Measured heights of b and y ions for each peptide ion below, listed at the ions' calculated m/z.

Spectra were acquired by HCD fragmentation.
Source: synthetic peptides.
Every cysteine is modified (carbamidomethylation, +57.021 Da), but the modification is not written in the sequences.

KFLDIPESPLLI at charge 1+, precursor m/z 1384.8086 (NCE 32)
245.186 [37] y_2
389.255 [154] b_3
455.323 [364] y_4
504.282 [299] b_4
542.355 [177] y_5
617.366 [917] b_5
714.419 [67] b_6
768.450 [1000] y_7
843.461 [182] b_7
881.534 [198] y_8
930.493 [558] b_8
1027.546 [75] b_9
1140.630 [193] b_10
1253.714 [287] b_11

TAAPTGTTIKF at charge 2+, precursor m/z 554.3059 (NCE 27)
166.086 [65] y_1
173.092 [696] b_2
244.129 [324] b_3
294.181 [96] y_2
341.182 [10] b_4
384.219 [14] y_7++
407.265 [11] y_3
432.745 [783] y_8++
442.230 [5] b_5
468.263 [399] y_9++
471.766 [13] b_10++
503.782 [4] y_10++
508.313 [22] y_4
600.299 [8] b_7
609.361 [20] y_5
666.382 [82] y_6
701.346 [9] b_8
767.430 [126] y_7
814.430 [24] b_9
864.483 [1000] y_8
935.520 [415] y_9
1006.557 [40] y_10

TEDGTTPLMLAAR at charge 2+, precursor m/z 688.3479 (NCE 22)
175.119 [26] y_1
231.098 [427] b_2
246.156 [48] y_2
317.193 [124] y_3
346.124 [161] b_3
386.231 [22] y_7++
403.146 [60] b_4
430.277 [86] y_4
436.755 [20] y_8++
504.194 [110] b_5
561.318 [66] y_5
573.303 [102] y_11++
605.241 [161] b_6
637.824 [32] y_12++
674.402 [21] y_6
702.294 [3] b_7
771.455 [1000] y_7
815.378 [18] b_8
872.502 [390] y_8
946.419 [22] b_9
973.550 [91] y_9
1030.571 [150] y_10
1059.503 [26] b_10
1130.540 [10] b_11
1145.598 [490] y_11
1201.577 [7] b_12
1274.641 [3] y_12

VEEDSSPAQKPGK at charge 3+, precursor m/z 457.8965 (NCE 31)
147.113 [62] y_1
204.134 [53] y_2
229.118 [604] b_2
279.174 [11] y_5++
301.187 [494] y_3
314.692 [17] y_6++
358.161 [36] b_3
363.219 [862] y_7++
406.735 [172] y_8++
429.282 [202] y_4
450.251 [158] y_9++
473.188 [28] b_4
507.764 [219] y_10++
557.341 [140] y_5
560.220 [19] b_5
572.286 [478] y_11++
636.807 [339] y_12++
647.252 [45] b_6
725.430 [1000] y_7
812.462 [149] y_8
899.495 [113] y_9
1014.521 [80] y_10

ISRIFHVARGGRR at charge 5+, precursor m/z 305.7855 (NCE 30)
175.119 [1000] y_1
223.135 [37] y_4++
224.805 [31] y_6+++
257.828 [54] y_7+++
303.514 [133] y_8+++
331.220 [20] y_2
336.704 [171] y_6++
352.537 [52] y_9+++
357.224 [366] b_3
377.722 [665] b_6++
386.238 [479] y_7++
390.232 [28] y_10+++
445.263 [55] y_4
454.768 [182] y_8++
528.302 [69] y_9++

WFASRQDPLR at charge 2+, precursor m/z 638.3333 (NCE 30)
175.119 [154] y_1
334.155 [32] b_2
385.256 [1000] y_3
405.192 [14] b_3
471.759 [5] y_8++
545.294 [4] y_9++
628.341 [13] y_5
648.325 [23] b_5
776.384 [5] b_6
891.411 [932] b_7
942.512 [4] y_8
988.464 [5] b_8
1101.548 [52] b_9

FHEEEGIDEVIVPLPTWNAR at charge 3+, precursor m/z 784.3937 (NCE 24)
175.119 [9] y_1
285.135 [7] b_2
360.199 [6] y_3
372.693 [126] y_6++
429.235 [11] y_7++
477.761 [215] y_8++
479.201 [24] b_8++
527.296 [116] y_9++
543.220 [8] b_4
543.722 [171] b_9++
546.278 [6] y_4
593.257 [289] b_10++
647.326 [7] y_5
649.799 [148] b_11++
672.262 [9] b_5
699.333 [40] b_12++
729.284 [10] b_6
744.379 [260] y_6
747.859 [8] b_13++
842.368 [43] b_7
857.463 [33] y_7
954.516 [1000] y_8
1053.584 [116] y_9
1086.438 [163] b_9
1166.668 [41] y_10
1185.506 [264] b_10
1298.590 [146] b_11
1397.658 [104] b_12

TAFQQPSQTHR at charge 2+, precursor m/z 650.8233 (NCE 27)
173.092 [73] b_2
175.119 [38] y_1
320.160 [69] b_3
413.226 [54] y_3
448.219 [106] b_4
564.781 [164] y_9++
576.278 [79] b_5
628.316 [68] y_5
725.369 [1000] y_6
853.427 [281] y_7
981.486 [127] y_8

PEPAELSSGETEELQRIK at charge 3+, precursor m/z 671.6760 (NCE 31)
147.113 [62] y_1
227.103 [423] b_2
260.197 [22] y_2
329.224 [11] y_5++
393.745 [14] y_6++
416.298 [25] y_3
508.790 [29] y_8++
524.235 [27] b_5
544.357 [46] y_4
601.822 [26] y_10++
637.319 [27] b_6
645.338 [69] y_11++
657.441 [44] y_5
688.854 [159] y_12++
745.396 [171] y_13++
786.483 [39] y_6
809.918 [205] y_14++
845.436 [198] y_15++
893.963 [1000] y_16++
915.526 [33] y_7
958.484 [47] y_17++
1016.573 [53] y_8
1145.616 [18] y_9
1202.638 [49] y_10
1289.670 [50] y_11
1376.702 [50] y_12
1489.786 [14] y_13

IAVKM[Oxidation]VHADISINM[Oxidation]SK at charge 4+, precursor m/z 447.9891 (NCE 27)
147.113 [63] y_1
185.128 [152] b_2
234.145 [110] y_2
248.115 [35] y_4++
284.197 [31] b_3
304.657 [34] y_5++
327.844 [22] b_9+++
348.173 [8] y_6++
381.180 [145] y_3
394.550 [40] b_11+++
398.231 [67] b_7++
412.292 [6] b_4
433.749 [61] b_8++
491.263 [864] b_9++
495.223 [1000] y_4
519.271 [5] b_14+++
535.609 [10] y_14+++
547.805 [401] b_10++
559.327 [88] b_5
591.321 [656] b_11++
608.307 [222] y_5
647.863 [7] b_12++
695.339 [35] y_6
704.884 [16] b_13++
795.455 [23] b_7
866.492 [7] b_8
981.519 [21] b_9
1094.603 [5] b_10

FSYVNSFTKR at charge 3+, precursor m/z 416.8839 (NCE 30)
175.119 [177] y_1
235.108 [105] b_2
303.214 [40] y_2
319.685 [66] y_5++
376.706 [200] y_6++
404.262 [153] y_3
426.240 [311] y_7++
507.772 [186] y_8++
551.288 [147] y_9++
638.362 [374] y_5
752.405 [1000] y_6
851.473 [437] y_7